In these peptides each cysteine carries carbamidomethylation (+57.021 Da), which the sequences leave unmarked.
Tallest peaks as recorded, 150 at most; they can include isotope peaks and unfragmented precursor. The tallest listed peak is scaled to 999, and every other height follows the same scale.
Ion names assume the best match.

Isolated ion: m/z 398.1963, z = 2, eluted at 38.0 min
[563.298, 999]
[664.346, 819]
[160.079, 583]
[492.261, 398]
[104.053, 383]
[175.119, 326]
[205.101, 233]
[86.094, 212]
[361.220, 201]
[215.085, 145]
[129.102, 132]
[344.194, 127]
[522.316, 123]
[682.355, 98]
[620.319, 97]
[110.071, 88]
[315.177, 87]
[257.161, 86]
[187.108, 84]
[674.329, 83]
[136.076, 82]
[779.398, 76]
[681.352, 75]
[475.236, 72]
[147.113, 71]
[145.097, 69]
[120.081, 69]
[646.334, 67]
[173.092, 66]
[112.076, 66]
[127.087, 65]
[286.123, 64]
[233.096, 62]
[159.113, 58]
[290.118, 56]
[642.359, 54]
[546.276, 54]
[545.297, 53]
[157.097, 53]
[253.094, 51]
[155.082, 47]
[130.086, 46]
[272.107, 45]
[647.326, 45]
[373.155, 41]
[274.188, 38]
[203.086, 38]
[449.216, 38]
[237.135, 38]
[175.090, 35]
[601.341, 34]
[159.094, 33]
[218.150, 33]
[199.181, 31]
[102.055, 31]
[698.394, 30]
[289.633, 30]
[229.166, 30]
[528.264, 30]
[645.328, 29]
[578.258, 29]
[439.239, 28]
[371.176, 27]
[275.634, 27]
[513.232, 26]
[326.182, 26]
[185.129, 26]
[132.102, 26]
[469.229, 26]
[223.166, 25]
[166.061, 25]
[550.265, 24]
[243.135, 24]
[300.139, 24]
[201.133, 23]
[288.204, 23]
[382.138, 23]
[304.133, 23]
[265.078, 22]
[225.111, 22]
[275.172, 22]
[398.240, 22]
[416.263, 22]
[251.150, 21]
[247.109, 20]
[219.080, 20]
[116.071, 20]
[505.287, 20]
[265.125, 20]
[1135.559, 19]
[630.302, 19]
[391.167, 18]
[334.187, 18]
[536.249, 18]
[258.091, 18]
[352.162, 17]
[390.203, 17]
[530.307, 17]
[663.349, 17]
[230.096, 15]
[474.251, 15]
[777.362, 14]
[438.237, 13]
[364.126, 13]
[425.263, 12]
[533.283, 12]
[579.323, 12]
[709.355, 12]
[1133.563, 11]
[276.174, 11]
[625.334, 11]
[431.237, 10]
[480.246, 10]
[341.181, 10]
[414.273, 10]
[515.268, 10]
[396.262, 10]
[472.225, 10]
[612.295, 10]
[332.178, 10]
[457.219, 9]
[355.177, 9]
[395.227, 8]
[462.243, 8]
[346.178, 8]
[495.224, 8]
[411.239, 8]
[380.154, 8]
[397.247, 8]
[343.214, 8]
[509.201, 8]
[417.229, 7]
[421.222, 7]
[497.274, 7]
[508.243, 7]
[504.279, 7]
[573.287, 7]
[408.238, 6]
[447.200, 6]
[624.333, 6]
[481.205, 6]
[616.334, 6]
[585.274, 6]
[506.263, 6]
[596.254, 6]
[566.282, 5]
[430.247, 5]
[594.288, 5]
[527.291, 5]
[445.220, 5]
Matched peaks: 104.053 Imm-M | 145.097 int. TA-28 | 155.082 int. TA-18 | 159.113 int. SV-28 | 173.092 int. TA | 175.090 int. AM-28 | 175.119 y1 | 187.108 int. SV | 203.086 int. AM | 205.101 a2 | 215.085 b2-18 | 219.080 int. MS | 233.096 b2 | 257.161 y2-17 | 272.107 int. AMS-18 | 274.188 y2 | 286.123 b3-18 | 290.118 int. AMS | 304.133 b3 | 344.194 y3-17 | 361.220 y3 | 391.167 int. TAMS | 474.251 y4-18 | 475.236 y4-17 | 492.261 y4 | 546.276 y5-17 | 563.298 y5 | 646.334 y6-18 | 664.346 y6
Best hit: MTAMSVR - high, 99%
Modified residues: none
Theoretical neutral mass: 794.3779 Da
Intensity explained: 54%
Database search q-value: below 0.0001
Measured neutral mass: 794.378 Da

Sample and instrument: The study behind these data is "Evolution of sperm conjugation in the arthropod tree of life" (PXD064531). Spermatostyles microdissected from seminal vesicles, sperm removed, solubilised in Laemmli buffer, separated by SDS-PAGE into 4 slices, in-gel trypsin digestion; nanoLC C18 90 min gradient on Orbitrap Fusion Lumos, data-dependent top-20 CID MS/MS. The sample: organism: Cuerna striata; material: spermatostyles (pooled from several males); extract: SDS-PAGE gel slice, in-gel tryptic digest; fraction: gel slice 3. Proteins were digested with trypsin. The instrument was Orbitrap Fusion Lumos.